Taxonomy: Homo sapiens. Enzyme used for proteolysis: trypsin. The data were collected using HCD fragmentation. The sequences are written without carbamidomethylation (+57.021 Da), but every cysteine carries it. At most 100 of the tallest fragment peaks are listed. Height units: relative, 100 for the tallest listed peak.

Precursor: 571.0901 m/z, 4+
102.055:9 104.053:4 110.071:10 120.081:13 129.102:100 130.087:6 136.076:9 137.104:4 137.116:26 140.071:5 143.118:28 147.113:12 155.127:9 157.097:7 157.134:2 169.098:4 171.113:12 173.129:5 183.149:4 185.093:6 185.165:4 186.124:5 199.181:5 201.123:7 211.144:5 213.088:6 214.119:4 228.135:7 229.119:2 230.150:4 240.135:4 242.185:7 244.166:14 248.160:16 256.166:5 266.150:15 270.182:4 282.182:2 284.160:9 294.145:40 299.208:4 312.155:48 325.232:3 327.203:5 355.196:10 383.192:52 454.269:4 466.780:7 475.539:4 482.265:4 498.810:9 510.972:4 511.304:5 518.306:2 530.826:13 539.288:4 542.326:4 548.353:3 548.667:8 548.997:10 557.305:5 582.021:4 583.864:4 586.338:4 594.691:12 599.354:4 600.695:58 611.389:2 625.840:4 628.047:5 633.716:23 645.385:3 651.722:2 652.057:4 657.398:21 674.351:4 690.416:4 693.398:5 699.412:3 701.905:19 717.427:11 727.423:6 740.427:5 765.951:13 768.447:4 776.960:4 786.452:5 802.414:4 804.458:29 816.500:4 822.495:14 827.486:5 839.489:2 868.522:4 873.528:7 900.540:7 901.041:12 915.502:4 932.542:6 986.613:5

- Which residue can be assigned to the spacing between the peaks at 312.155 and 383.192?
  Subtraction gives 71.037, which matches the residue mass of alanine (A) (71.037).

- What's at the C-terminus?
  K = lysine.

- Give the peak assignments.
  {"102.055": "imm E", "129.102": "y1-H2O", "130.087": "y1-NH3", "143.118": "int VA-CO", "147.113": "y1", "157.097": "int VG", "171.113": "int VA", "173.129": "int TV-CO", "185.093": "a2", "186.124": "int GK", "201.123": "int TV", "213.088": "b2", "214.119": "int NV", "228.135": "int AVG", "229.119": "int VE", "230.150": "y2-H2O", "242.185": "int IK", "248.160": "y2", "256.166": "int VGV", "270.182": "int VAV", "284.160": "a3", "294.145": "b3-H2O", "312.155": "b3", "327.203": "int VAVG", "355.196": "a4", "383.192": "b4", "454.269": "a5", "466.780": "y10²⁺", "482.265": "b5", "510.972": "y15³⁺", "511.304": "y15³⁺ isotope", "530.826": "y11²⁺", "539.288": "b6", "548.667": "y16³⁺", "548.997": "y16³⁺ isotope", "586.338": "y12-H2O²⁺", "600.695": "y18³⁺", "633.716": "y19³⁺", "657.398": "y20³⁺", "690.416": "y21³⁺", "693.398": "y14-NH3²⁺", "699.412": "y8-H2O", "701.905": "y14²⁺", "717.427": "y8", "765.951": "y15²⁺", "786.452": "y9-H2O", "804.458": "y9", "822.495": "y16²⁺", "900.540": "y18²⁺", "901.041": "y18²⁺ isotope"}

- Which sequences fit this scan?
  (-17.03)-QTVAVGVIKNVEKKSGGAGKVTK
Reliability: 99%

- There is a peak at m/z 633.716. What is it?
  For m/z 633.716, the assignment is y19³⁺: the last 19 residues (VGVIKNVEKKSGGAGKVTK), charge 3+.